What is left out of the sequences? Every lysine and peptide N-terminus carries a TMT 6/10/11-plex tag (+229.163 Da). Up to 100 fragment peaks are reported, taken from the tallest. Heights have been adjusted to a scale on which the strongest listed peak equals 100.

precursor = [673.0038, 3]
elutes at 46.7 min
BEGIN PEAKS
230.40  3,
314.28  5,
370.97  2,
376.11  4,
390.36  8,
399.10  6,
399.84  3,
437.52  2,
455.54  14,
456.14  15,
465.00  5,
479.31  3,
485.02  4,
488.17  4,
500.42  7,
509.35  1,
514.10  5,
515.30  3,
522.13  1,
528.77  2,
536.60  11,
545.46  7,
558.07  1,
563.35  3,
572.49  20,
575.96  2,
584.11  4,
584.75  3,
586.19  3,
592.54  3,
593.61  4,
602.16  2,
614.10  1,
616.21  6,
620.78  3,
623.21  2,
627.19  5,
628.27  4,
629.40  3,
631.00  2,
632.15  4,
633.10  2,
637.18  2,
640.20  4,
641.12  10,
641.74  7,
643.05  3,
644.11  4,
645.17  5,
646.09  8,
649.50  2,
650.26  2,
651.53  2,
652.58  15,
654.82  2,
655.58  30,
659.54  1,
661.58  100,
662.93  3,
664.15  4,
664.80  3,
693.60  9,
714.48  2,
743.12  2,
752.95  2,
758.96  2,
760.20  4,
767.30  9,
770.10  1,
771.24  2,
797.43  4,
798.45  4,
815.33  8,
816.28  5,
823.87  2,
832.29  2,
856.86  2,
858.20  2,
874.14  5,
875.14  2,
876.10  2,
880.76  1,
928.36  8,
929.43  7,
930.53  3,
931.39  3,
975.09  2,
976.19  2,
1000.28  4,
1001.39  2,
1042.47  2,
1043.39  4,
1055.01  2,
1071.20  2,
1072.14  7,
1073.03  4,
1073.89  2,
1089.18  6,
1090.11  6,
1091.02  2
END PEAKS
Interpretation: GQVLSTINTNQM[Oxidation]NNTH (confident)
Formula: C79[13C]4H138N25[15N]O30S | Error: -0.1 ppm | Intensity explained: 22% | Bonds covered: 10 of 15 | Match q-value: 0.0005 | Protein: Transducin beta-like protein 2 (TBL2, Q9Y4P3) | Protein positions: 219-234 | Organism: Homo sapiens | Observed mass: 2015.990 Da | Specificity: one end was not made by the enzyme
Annotation: 485.02 y4, 514.10 b3, 536.60 y9-NH3++ or y9-H2O++, 572.49 b9++, 627.19 b4, 632.15 y5, 633.10 y5 isotope, 652.58 y11++, 693.60 b11++, 760.20 y6, 767.30 b12++, 815.33 b6, 816.28 b6 isotope, 874.14 y7, 875.14 y7 isotope, 928.36 b7, 1042.47 b8

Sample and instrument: The sample was taken from Homo sapiens. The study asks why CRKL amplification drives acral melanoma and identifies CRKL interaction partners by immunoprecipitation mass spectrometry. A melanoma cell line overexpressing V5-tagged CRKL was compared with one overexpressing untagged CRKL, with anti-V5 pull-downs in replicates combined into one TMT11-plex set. Sample conditions: strain: WM3918; material: melanoma cells; genotype: CRKL overexpression; extract: anti-V5 immunoprecipitation; multiplexed groups: V5-tagged CRKL bait (6 replicates) and untagged CRKL control (5 replicates). Proteolysis was carried out with trypsin. MS2 spectra: CID, acquired on Orbitrap Fusion Lumos. Low-resolution MS/MS; allow 0.5 m/z on fragment masses.